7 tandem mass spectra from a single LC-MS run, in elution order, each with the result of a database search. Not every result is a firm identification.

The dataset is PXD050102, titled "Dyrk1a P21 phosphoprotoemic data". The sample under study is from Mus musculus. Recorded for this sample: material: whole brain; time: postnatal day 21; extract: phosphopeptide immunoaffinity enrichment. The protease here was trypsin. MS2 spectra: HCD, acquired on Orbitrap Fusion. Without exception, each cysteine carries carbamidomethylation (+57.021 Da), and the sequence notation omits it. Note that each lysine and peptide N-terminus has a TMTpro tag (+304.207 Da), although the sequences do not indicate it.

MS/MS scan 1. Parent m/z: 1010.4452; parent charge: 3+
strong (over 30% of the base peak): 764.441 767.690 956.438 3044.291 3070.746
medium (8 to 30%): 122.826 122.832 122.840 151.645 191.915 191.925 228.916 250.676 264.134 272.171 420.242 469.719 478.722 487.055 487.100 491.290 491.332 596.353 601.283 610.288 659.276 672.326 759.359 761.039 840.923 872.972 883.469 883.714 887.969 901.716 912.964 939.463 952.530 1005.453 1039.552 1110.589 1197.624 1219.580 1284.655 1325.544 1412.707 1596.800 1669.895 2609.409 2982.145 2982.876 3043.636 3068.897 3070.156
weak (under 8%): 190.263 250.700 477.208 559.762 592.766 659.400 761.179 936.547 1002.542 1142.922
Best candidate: N(deam)HDS(ph)S(ph)QPTTPSQSSASSTPAPNLPR
Confidence in the match: 90%
Molecular formula: C112[13C]7H192N34[15N]2O52P2
Taxon: Mus musculus
Observed mass: 3028.314 Da
Stretches of unproven order: H2-D3, S4-T9, P10-S11, S17-T18, P19-A20, P21-L23, P24-R25
Peak annotations: 272.171 -> y_2 +PR; 596.353 -> y_5 +PNL; 764.441 -> y_7 +PA; 952.530 -> y_9 +ST; 1039.552 -> y_10 +S; 1110.589 -> y_11 +A; 1197.624 -> y_12 +S; 1284.655 -> y_13 +S; 1412.707 -> y_14 +Q; 1596.800 -> y_16 +PS; 420.242 -> b_1 +N(deam); 672.326 -> b_3 +HD; 939.463 -> y_19-18^2+

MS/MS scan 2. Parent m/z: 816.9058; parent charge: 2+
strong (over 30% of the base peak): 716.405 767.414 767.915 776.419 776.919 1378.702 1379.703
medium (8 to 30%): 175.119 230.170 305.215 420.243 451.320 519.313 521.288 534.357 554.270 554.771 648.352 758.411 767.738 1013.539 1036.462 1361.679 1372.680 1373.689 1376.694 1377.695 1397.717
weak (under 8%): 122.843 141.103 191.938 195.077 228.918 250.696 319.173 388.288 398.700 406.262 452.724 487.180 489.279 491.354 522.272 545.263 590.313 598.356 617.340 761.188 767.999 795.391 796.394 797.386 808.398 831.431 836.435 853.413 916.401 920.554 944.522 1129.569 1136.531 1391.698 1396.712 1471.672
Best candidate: TDS(ph)LDVQGLGSR via the M+1 peak
Confidence in the match: 98%
Molecular formula: C58[13C]7H112N17[15N]2O27P
Taxon: Mus musculus
Observed mass: 1631.797 Da (M+1 peak)
Stretches of unproven order: G8-L9, G10-S11
Peak annotations: 175.119 -> y_1 +R; 319.173 -> y_3 +GS; 489.279 -> y_5 +GL; 617.340 -> y_6 +Q; 716.405 -> y_7 +V; 831.431 -> y_8 +D; 944.522 -> y_9 +L; 406.262 -> b_1 +T; 521.288 -> b_2 +D; 916.401 -> b_5 +S(ph)LD; 1013.539 -> y_10-98; 590.313 -> b_3-98; 767.414 -> precursor-98^2+; 305.215 -> cleaved tag; 767.915 -> precursor-98^2+ iso1

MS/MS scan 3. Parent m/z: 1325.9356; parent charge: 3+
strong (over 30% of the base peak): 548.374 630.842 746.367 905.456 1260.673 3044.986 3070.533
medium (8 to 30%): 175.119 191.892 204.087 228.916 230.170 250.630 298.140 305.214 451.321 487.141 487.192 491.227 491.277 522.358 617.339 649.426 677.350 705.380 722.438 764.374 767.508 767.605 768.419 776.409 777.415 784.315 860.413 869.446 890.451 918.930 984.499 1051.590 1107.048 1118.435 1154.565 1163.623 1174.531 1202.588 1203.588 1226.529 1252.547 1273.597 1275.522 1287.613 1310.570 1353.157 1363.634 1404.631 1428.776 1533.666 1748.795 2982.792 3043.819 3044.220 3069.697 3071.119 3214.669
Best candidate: KQEEDDSLS(ph)DAGTYTIETEAQDQEVEEAR via the M+1 peak
Confidence in the match: 40%
Close rivals: KQEEDDS(ph)LSDAGTYTIETEAQDQEVEEAR via the M+1 peak (prob. 35%); KQEEDDSLSDAGTY(ph)TIETEAQDQEVEEAR via the M+1 peak (prob. 10%)
Localization is not certain.
Taxon: Mus musculus
Observed mass: 3974.785 Da (M+1 peak)
Peak annotations under the best match: 175.119 -> y_1 +R; 860.413 -> y_7; 1174.531 -> y_10 +AQD; 1404.631 -> y_12 +TE; 1533.666 -> y_13 +E; 677.350 -> b_6^2+; 777.415 -> b_8^2+ +SL; 768.419 -> b_8-18^2+; 869.446 -> b_10-98^2+; 1287.613 -> b_18-98^2+; 305.214 -> cleaved tag

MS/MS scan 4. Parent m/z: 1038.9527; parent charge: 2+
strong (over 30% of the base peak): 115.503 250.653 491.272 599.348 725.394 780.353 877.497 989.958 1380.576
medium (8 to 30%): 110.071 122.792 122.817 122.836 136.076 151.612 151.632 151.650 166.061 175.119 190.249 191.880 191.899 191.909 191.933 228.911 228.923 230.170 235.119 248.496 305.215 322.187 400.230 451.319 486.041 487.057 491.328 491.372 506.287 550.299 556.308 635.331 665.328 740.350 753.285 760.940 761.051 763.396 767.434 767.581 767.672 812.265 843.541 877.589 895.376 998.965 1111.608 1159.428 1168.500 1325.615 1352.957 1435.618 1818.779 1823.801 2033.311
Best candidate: PQS(ph)PDLCDDDVEFR
Confidence in the match: 99%
Molecular formula: C78[13C]7H131N20[15N]2O34PS
Taxon: Mus musculus
Observed mass: 2075.891 Da
Stretches of unproven order: P1-S3, P4-D5, L6-C7, V11-E12
Peak annotations: 175.119 -> y_1 +R; 322.187 -> y_2 +F; 550.299 -> y_4 +VE; 665.328 -> y_5 +D; 780.353 -> y_6 +D; 895.376 -> y_7 +D; 1168.500 -> y_9 +LC; 1380.576 -> y_11 +PD; 599.348 -> b_3-98; 989.958 -> precursor-98^2+; 305.215 -> cleaved tag

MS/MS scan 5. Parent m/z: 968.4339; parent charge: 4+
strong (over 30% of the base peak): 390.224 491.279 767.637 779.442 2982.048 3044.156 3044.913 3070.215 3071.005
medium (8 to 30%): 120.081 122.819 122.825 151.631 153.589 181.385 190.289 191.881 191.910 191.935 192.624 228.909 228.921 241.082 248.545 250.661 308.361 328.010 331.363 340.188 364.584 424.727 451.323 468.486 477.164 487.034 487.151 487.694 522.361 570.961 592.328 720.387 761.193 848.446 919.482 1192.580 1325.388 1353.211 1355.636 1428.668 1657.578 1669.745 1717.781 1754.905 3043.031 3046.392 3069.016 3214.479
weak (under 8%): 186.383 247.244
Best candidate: EGTQQASEGYFSQSQEEEFAQS(ph)EEPCAK via the M+1 peak
Confidence in the match: 35%
Close rivals: EGTQQASEGYFSQS(ph)QEEEFAQSEEPCAK via the M+1 peak (prob. 25%); EGTQQASEGYFS(ph)QSQEEEFAQSEEPCAK via the M+1 peak (prob. 20%)
Localization is not certain.
Taxon: Mus musculus
Observed mass: 3869.706 Da (M+1 peak)
Peak annotations under the best match: 451.323 -> y_1 +K; 522.361 -> y_2 +A; 779.442 -> y_4 +PC; 390.224 -> y_4^2+; 491.279 -> b_2 +EG; 592.328 -> b_3 +T; 720.387 -> b_4 +Q; 848.446 -> b_5 +Q; 919.482 -> b_6 +A; 1192.580 -> b_9 +SEG; 1355.636 -> b_10 +Y; 1669.745 -> y_27-98^2+; 120.081 -> Imm-F

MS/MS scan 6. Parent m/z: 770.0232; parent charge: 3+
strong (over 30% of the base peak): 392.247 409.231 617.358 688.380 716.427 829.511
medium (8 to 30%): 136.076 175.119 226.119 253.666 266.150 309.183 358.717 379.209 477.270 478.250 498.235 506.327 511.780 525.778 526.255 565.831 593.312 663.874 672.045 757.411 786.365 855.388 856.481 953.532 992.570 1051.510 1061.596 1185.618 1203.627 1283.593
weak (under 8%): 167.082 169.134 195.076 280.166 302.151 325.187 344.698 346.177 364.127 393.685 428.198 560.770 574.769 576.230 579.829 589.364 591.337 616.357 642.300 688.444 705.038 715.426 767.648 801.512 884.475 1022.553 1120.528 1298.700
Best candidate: SPQVLYS(ph)PVS(ph)PLS(ph)PHR
Confidence in the match: 99%
Molecular formula: C88[13C]7H154N23[15N]2O35P3
Taxon: Mus musculus
Observed mass: 2307.048 Da
Stretches of unproven order: P2-Q3, S7-S10, P11-L12, P14-H15
Peak annotations: 175.119 -> y_1 +R; 409.231 -> y_3 +PH; 576.230 -> y_4 +S(ph); 786.365 -> y_6 +PL; 393.685 -> y_6^2+; 392.247 -> b_1 +S; 617.358 -> b_3 +PQ; 716.427 -> b_4 +V; 829.511 -> b_5 +L; 992.570 -> b_6 +Y; 478.250 -> y_4-98; 591.337 -> y_5-98; 344.698 -> y_6-98^2+; 855.388 -> y_7-98; 428.198 -> y_7-98^2+; 1051.510 -> y_9-98; 526.255 -> y_9-98^2+; 1061.596 -> b_7-98; 589.364 -> a_3; 801.512 -> a_5; 226.119 -> PQ internal; 325.187 -> PQV internal; 364.127 -> S(ph)PV internal; 136.076 -> Imm-Y

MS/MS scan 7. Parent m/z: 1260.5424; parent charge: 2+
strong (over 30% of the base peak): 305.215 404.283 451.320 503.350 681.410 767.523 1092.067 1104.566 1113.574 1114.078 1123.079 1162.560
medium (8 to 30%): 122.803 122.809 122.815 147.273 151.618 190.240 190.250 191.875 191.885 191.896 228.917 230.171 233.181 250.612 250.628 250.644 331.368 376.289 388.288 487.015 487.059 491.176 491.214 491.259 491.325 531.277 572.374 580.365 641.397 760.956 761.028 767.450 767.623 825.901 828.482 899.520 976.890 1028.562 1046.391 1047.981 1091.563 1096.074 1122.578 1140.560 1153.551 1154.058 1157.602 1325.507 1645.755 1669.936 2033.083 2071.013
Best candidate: VVS(ph)S(ph)TS(ph)EEEEAFTEK
Confidence in the match: 40%
Close rivals: VVS(ph)S(ph)T(ph)SEEEEAFTEK (prob. 30%); VVS(ph)ST(ph)S(ph)EEEEAFTEK (prob. 25%); VVSS(ph)T(ph)S(ph)EEEEAFTEK (prob. 5%)
Localization is not certain.
Taxon: Mus musculus
Observed mass: 2519.070 Da
Peak annotations under the best match: 451.320 -> y_1 +K; 580.365 -> y_2 +E; 681.410 -> y_3 +T; 828.482 -> y_4 +F; 899.520 -> y_5 +A; 1028.562 -> y_6 +E; 1157.602 -> y_7 +E; 404.283 -> b_1 +V; 503.350 -> b_2 +V; 1140.560 -> y_7-17; 572.374 -> b_3-98; 376.289 -> a_1; 305.215 -> cleaved tag